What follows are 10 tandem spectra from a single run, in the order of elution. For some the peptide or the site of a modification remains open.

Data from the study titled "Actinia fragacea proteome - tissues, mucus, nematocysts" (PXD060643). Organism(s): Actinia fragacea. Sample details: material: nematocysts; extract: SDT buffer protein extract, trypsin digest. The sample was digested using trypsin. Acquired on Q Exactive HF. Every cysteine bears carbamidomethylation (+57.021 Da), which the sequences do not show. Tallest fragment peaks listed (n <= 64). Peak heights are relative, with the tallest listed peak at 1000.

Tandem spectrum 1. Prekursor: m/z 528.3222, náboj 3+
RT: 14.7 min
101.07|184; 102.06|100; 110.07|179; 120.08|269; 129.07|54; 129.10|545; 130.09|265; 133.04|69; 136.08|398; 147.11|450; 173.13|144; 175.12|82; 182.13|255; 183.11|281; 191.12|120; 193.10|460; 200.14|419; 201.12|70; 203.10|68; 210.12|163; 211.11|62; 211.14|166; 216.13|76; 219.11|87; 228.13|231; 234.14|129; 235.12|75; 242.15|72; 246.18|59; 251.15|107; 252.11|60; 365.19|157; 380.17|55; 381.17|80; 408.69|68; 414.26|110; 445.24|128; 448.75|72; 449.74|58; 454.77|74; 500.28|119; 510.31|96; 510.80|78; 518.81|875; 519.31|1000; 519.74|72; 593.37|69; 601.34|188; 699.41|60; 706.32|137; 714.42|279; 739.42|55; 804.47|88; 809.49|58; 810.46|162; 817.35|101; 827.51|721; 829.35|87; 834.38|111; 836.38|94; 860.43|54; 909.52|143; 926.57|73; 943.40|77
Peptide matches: unidentified

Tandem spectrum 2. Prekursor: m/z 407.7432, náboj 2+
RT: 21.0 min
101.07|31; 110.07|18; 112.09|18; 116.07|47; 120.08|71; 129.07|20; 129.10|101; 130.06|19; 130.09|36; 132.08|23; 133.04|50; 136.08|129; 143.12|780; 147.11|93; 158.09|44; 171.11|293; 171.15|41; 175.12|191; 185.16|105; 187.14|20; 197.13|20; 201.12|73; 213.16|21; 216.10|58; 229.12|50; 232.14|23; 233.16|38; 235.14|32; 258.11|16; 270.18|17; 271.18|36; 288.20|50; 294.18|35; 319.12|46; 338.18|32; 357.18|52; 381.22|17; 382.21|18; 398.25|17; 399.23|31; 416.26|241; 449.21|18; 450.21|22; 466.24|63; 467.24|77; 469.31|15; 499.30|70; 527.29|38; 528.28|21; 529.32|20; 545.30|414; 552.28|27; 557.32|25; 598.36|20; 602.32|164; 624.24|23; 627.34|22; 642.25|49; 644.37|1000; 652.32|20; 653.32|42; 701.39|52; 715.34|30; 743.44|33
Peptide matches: not identified

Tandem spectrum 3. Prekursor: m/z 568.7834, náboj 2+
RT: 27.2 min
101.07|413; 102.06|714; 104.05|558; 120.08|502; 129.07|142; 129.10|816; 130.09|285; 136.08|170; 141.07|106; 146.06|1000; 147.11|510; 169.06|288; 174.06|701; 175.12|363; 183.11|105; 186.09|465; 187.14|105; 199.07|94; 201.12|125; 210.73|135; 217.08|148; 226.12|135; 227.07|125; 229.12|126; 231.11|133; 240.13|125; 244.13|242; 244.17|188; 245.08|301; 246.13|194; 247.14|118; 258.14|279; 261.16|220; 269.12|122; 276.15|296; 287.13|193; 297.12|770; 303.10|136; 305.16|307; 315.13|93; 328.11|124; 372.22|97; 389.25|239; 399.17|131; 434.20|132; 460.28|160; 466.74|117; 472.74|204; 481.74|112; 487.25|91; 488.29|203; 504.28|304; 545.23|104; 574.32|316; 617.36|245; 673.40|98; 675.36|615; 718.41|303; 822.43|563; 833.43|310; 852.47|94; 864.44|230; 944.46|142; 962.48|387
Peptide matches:
1. EGQFTNAIEK [firm]
Peak annotations: 101.07 [imm. Q], 102.06 [a1], 120.08 [imm. F], 129.10 [y1-H2O], 130.09 [y1-NH3], 147.11 [y1], 169.06 [b2-H2O], 258.14 [y2-H2O], 276.15 [y2], 287.13 [a3], 297.12 [b3-H2O], 315.13 [b3], 434.20 [int. GQFT], 460.28 [y4], 466.74 [y8-H2O(2+)], 545.23 [b5-H2O], 574.32 [y5], 675.36 [y6], 822.43 [y7]

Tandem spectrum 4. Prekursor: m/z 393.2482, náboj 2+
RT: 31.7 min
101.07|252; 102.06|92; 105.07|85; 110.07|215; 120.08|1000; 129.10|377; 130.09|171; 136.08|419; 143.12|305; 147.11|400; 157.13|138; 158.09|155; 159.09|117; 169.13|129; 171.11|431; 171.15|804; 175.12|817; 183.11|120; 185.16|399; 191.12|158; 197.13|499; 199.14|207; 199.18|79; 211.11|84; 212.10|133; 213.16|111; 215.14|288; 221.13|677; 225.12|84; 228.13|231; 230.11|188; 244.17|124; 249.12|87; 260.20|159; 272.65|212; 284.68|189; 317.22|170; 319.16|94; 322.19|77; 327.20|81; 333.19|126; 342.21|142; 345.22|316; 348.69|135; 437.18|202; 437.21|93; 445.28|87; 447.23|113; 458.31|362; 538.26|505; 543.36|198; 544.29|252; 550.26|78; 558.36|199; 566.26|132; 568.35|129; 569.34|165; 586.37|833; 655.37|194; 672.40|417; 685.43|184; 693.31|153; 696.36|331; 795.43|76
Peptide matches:
1. LNLQGIK [good]
Peak annotations: 101.07 [imm. Q], 129.10 [y1-H2O], 130.09 [y1-NH3], 147.11 [y1], 211.11 [b2-NH3], 228.13 [b2], 260.20 [y2], 317.22 [y3], 445.28 [y4], 558.36 [y5], 655.37 [y6-NH3], 672.40 [y6]

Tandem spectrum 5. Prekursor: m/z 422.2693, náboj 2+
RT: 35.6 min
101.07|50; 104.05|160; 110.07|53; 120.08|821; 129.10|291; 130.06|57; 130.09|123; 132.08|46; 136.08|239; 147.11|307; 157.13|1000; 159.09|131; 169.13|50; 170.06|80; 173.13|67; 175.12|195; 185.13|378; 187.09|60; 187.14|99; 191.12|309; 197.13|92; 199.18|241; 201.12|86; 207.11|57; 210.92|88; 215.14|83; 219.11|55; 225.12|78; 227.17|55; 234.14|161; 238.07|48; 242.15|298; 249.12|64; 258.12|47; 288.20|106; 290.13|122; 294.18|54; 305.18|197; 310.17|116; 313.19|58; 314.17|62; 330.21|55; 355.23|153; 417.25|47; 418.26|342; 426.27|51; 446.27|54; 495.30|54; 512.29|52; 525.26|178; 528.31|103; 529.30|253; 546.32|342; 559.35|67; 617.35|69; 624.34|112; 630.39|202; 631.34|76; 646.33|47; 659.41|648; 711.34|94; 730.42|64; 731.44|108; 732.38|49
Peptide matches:
1. ALLQGLTK [fair]
Peak annotations: 101.07 [imm. Q], 129.10 [y1-H2O], 130.09 [y1-NH3], 147.11 [y1], 157.13 [a2], 185.13 [b2], 201.12 [y4-NH3(2+)], 330.21 [y6(2+)], 355.23 [int. LLQ], 418.26 [y4], 426.27 [b4], 528.31 [y5-H2O], 529.30 [y5-NH3], 546.32 [y5], 659.41 [y6]

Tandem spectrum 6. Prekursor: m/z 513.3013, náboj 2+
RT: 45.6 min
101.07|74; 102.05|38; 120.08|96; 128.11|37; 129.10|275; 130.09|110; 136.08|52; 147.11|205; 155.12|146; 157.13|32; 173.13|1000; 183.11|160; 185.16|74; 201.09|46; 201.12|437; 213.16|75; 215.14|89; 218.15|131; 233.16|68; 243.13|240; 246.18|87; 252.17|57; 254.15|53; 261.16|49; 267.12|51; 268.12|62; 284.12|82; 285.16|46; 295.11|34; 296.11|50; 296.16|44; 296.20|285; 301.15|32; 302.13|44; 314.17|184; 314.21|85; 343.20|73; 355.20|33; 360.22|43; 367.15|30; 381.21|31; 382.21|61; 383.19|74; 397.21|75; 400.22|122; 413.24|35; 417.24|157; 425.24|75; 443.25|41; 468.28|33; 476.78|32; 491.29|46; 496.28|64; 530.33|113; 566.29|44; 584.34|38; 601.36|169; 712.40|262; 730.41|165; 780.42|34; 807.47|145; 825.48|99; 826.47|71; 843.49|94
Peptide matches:
1. TVITLDHVK [speculative]
Peak annotations: 129.10 [y1-H2O], 130.09 [y1-NH3], 147.11 [y1], 173.13 [a2], 183.11 [b2-H2O], 185.16 [int. VI-CO], 201.12 [b2], 213.16 [int. VI], 215.14 [int. IT], 246.18 [y2], 296.20 [b3-H2O], 314.21 [b3], 413.24 [y7(2+)], 443.25 [int. ITLD], 712.40 [y6], 780.42 [b7], 807.47 [y7-H2O], 825.48 [y7]

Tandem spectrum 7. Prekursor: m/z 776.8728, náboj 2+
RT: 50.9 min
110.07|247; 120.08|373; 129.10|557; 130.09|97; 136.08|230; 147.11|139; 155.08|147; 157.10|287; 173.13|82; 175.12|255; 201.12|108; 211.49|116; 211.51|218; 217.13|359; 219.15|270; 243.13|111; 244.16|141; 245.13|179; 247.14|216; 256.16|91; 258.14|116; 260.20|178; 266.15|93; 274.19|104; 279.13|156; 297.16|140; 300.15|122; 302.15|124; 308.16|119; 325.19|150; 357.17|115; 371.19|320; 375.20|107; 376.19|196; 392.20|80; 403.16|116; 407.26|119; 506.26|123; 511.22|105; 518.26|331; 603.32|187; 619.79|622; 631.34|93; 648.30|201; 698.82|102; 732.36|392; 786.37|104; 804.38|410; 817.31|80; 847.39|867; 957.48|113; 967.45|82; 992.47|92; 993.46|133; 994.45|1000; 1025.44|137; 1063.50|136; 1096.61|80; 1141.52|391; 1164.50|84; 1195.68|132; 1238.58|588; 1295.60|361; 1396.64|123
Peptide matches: unidentified

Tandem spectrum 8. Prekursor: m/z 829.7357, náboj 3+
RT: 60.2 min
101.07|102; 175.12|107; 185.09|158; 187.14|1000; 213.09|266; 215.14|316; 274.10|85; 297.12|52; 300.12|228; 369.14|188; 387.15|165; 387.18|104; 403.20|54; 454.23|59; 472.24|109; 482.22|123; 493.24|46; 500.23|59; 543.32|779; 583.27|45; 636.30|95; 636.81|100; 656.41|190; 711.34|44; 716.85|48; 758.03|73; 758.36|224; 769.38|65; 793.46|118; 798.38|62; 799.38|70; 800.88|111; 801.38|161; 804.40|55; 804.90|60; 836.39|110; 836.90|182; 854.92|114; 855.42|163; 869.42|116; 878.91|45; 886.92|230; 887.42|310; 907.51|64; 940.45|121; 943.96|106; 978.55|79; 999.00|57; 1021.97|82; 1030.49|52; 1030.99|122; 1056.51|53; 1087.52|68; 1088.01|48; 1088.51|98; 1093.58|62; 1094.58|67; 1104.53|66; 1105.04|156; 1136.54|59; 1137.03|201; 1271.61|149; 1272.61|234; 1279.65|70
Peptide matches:
1. TIPDSSITASSMWDANHSPSRAR [good]
Peak annotations: 175.12 [y1], 187.14 [a2], 215.14 [b2], 454.23 [y8-NH3(2+)], 583.27 [b6-H2O], 758.36 [y21(3+)], 801.38 [y14(2+)], 836.90 [y15(2+)], 878.91 [y16-NH3(2+)], 887.42 [y16(2+)], 943.96 [y17(2+)], 1021.97 [y19-H2O(2+)], 1030.99 [y19(2+)], 1088.51 [y20(2+)], 1137.03 [y21(2+)]

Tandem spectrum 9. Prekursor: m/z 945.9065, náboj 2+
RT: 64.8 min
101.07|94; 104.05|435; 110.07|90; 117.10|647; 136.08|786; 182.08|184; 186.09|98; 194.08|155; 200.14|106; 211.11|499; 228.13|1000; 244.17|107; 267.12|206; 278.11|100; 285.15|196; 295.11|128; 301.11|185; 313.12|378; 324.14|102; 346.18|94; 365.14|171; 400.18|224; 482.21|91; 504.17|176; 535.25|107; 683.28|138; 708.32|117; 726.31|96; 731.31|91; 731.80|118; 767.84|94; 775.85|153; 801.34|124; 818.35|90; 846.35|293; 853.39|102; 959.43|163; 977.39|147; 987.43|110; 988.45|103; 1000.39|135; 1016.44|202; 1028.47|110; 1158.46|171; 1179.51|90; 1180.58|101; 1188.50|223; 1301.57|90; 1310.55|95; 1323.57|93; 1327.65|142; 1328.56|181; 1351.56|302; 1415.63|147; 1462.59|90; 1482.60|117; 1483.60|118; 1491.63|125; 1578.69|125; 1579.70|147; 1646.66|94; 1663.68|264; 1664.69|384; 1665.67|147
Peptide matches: no reliable match

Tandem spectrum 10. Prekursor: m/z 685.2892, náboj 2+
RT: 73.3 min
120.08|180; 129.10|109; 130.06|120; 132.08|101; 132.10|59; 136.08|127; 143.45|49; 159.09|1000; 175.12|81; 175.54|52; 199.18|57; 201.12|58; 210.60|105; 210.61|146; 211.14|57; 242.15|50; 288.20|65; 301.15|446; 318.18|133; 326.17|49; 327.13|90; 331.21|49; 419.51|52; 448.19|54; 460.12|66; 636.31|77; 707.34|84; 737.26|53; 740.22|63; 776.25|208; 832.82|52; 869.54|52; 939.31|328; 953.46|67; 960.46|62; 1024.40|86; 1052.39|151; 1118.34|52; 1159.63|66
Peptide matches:
1. YPGGDCSSDIWI [fair]
Peak annotations: 132.10 [y1], 136.08 [imm. Y], 159.09 [imm. W], 318.18 [y2], 327.13 [int. PGGD], 737.26 [b7], 939.31 [b9], 1024.40 [a10], 1052.39 [b10]